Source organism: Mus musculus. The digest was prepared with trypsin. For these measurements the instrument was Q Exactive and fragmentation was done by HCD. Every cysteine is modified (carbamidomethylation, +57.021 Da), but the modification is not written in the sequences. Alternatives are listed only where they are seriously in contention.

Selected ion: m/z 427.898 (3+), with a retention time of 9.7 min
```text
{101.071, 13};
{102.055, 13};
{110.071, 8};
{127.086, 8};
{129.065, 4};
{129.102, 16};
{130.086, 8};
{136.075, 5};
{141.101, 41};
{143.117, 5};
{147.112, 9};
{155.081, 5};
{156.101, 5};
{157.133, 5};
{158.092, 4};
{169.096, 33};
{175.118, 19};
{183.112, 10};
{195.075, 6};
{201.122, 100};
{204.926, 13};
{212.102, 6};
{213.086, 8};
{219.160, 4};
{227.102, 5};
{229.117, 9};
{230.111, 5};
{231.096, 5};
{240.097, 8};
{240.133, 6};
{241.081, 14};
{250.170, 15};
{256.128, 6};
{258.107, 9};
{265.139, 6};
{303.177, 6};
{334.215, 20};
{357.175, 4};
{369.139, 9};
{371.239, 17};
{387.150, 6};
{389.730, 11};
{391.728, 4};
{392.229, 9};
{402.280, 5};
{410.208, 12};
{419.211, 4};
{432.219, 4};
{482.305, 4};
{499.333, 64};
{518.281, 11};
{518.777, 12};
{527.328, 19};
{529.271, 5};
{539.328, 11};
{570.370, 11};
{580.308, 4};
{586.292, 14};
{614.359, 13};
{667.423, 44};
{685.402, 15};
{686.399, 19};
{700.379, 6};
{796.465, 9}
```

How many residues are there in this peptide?
It contains 11 residues.

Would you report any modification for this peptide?
Modifications to report: none.

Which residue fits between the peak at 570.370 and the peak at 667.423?
Peak-to-peak difference 97.053; matches proline (P), residue mass 97.053.

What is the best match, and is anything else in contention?
DLQEEPAPVRK, secure

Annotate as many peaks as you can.
101.071 = imm Q | 102.055 = imm E | 129.102 = y1-H2O | 130.086 = y1-NH3 | 141.101 = PA-CO internal | 147.112 = y1 | 169.096 = PA internal | 201.122 = a2 | 227.102 = EP internal | 229.117 = b2 | 230.111 = QE-CO internal | 240.097 = QE-H2O internal | 250.170 = y4^2 | 258.107 = QE internal | 334.215 = y6^2 | 357.175 = b3 | 369.139 = QEE-H2O internal | 387.150 = QEE internal | 389.730 = y7-H2O^2 | 402.280 = y3 | 482.305 = y4-NH3 | 499.333 = y4 | 518.281 = y9-H2O^2 | 518.777 = y9-NH3^2 | 570.370 = y5 | 667.423 = y6 | 796.465 = y7

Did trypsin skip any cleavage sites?
No cut occurred after R10, so the count is 1.